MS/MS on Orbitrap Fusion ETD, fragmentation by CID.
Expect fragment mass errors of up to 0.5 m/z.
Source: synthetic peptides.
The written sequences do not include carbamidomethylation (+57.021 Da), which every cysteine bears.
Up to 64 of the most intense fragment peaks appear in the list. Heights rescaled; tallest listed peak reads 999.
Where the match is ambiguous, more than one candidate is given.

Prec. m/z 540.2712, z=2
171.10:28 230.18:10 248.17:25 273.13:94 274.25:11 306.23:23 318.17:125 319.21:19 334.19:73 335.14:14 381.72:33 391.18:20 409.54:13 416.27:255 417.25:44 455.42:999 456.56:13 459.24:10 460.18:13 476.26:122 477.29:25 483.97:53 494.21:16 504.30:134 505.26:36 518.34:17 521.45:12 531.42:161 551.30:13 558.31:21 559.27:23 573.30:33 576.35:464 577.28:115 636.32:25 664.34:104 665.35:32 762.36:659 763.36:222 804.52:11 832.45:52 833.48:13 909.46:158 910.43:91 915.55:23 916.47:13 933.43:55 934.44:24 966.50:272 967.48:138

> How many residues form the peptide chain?
The peptide has 9 residues.

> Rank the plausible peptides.
IGFWCPATK (secure, 99%)

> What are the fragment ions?
y7 2+ 455.42 | y6 762.36 | y5 576.35 | y8 966.50 | y4 416.27 | y6 13C 763.36 | precursor-H2O 2+ 531.42 | y7 909.46 | y8 13C 967.48 | b4 504.30 | b3 318.17 | a4 476.26 | y5 13C 577.28 | b5 664.34 | y7 13C 910.43 | b8 933.43 | y8 2+ 483.97 | b7 832.45 | y4 13C 417.25 | b4 13C 505.26 | y6 2+ 381.72 | b5 13C 665.35 | b2 171.10 | y2 248.17 | a5 636.32 | b8 13C 934.44 | y5-NH3 559.27 | b8-H2O 915.55 | y5-H2O 558.31 | b7 13C 833.48

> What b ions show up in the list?
b2, b3, b4, b5, b7 and b8.

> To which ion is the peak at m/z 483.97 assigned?
m/z 483.97 represents y8 2+, namely the last 8 residues (GFWCPATK), charge 2+.